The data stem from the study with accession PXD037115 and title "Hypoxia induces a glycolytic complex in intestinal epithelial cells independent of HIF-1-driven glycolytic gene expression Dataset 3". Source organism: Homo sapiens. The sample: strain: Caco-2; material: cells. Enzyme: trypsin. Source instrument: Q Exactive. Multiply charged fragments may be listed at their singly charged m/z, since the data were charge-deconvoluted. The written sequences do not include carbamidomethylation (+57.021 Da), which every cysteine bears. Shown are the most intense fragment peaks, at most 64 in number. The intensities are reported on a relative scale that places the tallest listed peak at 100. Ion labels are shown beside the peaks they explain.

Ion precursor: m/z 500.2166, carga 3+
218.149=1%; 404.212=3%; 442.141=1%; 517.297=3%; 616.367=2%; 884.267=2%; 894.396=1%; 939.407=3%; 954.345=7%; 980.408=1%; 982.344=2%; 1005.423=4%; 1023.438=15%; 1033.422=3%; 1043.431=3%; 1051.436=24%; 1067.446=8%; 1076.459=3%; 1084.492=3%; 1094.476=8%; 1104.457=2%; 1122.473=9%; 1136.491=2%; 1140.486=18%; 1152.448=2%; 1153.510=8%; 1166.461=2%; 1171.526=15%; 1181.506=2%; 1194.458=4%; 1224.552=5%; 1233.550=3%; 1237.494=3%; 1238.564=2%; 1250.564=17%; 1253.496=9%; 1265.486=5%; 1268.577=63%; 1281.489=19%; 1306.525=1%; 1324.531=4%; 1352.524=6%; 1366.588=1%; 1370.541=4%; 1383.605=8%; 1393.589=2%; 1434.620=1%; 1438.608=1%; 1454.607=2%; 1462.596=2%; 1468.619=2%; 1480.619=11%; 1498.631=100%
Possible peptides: unidentified
Neutral mass: 1497.628 Da